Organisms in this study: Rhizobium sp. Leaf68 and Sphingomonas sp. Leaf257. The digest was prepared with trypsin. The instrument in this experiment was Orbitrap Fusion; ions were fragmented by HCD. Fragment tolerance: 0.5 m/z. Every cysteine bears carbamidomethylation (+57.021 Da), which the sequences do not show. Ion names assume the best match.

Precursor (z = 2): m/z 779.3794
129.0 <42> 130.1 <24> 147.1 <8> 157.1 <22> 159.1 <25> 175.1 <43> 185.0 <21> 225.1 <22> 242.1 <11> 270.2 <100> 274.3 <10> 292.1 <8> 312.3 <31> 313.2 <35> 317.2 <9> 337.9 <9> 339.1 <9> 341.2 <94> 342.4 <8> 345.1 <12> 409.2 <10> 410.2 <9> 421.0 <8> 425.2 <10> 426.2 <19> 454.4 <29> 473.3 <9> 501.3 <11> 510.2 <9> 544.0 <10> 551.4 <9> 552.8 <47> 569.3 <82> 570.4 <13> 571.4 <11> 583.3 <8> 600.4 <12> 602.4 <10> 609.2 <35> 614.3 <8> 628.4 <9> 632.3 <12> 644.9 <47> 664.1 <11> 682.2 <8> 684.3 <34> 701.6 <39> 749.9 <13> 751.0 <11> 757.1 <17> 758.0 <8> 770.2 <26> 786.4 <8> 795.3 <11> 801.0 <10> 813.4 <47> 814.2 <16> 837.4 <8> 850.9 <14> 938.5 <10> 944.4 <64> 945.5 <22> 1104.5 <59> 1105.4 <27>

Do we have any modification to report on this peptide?
The answer is no.

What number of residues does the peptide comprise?
Length: 14 residues.

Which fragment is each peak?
[(175.1, "y1 +R"), (312.3, "y2 +H"), (425.2, "y3 +I"), (569.3, "y5 +GS"), (684.3, "y6 +D"), (813.4, "y7 +E"), (944.4, "y8 +M"), (1104.5, "y9 +C"), (552.8, "y9²⁺"), (609.2, "y10²⁺ +L"), (644.9, "y11²⁺ +A"), (701.6, "y12²⁺ +I"), (157.1, "b2 +GV"), (270.2, "b3 +I"), (341.2, "b4 +A"), (454.4, "b5 +L"), (614.3, "b6 +C"), (795.3, "y7-H2O"), (129.0, "a2"), (313.2, "a4"), (426.2, "a5"), (570.4, "y5+i"), (814.2, "y7+i"), (945.5, "y8+i"), (1105.4, "y9+i")]

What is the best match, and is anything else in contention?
{"GVIALCMEDGSIHR": "confident"}

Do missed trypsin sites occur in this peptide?
There are none.

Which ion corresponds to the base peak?
The signal at m/z 270.2 corresponds to b3, namely the first 3 residues (GVI), charge 1+.